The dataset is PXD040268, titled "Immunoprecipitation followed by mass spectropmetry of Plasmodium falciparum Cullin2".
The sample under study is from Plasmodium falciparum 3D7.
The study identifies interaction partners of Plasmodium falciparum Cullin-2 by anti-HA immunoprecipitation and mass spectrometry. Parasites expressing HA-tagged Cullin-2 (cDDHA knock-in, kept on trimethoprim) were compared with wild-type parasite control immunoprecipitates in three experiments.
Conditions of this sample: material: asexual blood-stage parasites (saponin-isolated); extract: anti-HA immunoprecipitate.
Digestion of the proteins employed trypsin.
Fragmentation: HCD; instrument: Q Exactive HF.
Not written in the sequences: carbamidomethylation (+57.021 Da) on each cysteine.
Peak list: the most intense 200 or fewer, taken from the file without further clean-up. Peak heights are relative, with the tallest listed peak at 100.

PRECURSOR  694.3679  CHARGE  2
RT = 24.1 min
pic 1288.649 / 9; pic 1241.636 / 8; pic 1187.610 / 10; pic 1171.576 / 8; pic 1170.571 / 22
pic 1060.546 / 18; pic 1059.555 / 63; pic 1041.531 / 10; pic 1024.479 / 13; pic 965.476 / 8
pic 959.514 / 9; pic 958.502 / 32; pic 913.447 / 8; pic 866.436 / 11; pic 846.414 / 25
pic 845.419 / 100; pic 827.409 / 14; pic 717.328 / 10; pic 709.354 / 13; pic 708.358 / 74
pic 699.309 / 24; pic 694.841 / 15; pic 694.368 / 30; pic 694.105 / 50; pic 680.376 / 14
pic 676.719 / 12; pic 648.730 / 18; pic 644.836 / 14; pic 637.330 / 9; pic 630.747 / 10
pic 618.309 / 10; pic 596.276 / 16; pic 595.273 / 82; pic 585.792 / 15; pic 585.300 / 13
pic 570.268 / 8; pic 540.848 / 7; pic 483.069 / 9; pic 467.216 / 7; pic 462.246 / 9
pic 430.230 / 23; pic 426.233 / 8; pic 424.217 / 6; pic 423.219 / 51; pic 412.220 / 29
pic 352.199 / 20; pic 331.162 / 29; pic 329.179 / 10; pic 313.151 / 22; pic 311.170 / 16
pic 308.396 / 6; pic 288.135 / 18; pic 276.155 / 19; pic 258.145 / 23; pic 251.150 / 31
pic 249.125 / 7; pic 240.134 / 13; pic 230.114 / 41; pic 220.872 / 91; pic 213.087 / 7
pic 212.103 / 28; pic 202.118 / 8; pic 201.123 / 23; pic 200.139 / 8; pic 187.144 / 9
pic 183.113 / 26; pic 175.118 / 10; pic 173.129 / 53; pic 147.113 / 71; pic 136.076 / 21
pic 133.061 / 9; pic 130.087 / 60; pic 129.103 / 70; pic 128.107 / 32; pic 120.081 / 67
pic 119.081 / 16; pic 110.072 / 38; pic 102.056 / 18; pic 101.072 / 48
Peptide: VTQTIHLGDFEK
Probability: 99%
Share of listed intensity explained: 71%
Cleavages seen: 10 of 11
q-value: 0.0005
From protein: Exported protein 3 (PF3D7_1024800, Q8IJF6)
Protein's organism: Plasmodium falciparum
Observed mass: 1386.721 Da
Residues the ladder does not order: G8-D9
Interpreted peaks: 101.072 = immonium Q, 102.056 = immonium E, 110.072 = immonium H, 120.081 = immonium F, 129.103 = y1-H2O, 130.087 = y1-NH3, 147.113 = y1, 173.129 = a2, 183.113 = b2-H2O, 201.123 = b2, 202.118 = TQ-CO internal, 212.103 = TQ-H2O internal, 230.114 = TQ internal, 251.150 = IH internal, 258.145 = y2-H2O, 276.155 = y2, 311.170 = b3-H2O, 313.151 = TQT-H2O internal, 329.179 = b3, 331.162 = TQT internal, 352.199 = TIH internal, 412.220 = b4-H2O, 423.219 = y3, 430.230 = b4, 585.300 = y10-H2O(2+), 585.792 = y10-NH3(2+), 595.273 = y5, 596.276 = y5 13C, 644.836 = y11(2+), 680.376 = b6, 694.368 = precursor(2+), 708.358 = y6, 827.409 = y7-H2O, 845.419 = y7, 958.502 = y8, 959.514 = y8 13C, 1041.531 = y9-H2O, 1059.555 = y9, 1170.571 = y10-NH3, 1171.576 = y10-NH3 13C, 1187.610 = y10, 1241.636 = b11, 1288.649 = y11